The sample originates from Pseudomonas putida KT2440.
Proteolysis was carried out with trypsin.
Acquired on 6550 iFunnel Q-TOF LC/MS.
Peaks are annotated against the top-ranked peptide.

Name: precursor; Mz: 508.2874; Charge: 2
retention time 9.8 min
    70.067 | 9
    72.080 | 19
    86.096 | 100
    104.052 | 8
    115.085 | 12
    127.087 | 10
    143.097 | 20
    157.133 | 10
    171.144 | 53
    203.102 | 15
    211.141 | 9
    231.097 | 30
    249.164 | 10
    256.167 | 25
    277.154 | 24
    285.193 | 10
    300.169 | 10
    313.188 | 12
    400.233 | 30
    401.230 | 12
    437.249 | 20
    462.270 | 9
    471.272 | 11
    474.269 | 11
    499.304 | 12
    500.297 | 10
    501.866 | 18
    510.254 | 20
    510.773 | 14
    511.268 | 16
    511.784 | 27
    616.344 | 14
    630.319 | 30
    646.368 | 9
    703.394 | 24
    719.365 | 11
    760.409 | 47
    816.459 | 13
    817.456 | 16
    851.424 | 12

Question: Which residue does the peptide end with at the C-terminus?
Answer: R = arginine.

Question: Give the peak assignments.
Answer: y(3) (400.233), y(4) (499.304), y(5) (646.368), y(6) (703.394), y(7) (760.409), y(8)^2 (437.249), b(3) (256.167), b(4) (313.188), b(7) (616.344), a(2) (115.085), a(4) (285.193), immonium P (70.067), immonium V (72.080), immonium L/I (86.096)

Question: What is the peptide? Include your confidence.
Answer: AALGGFVPQR
P(correct): 90%

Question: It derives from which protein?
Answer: Pyruvate dehydrogenase E1 component (aceE, Q88QZ5), residues 449 to 458.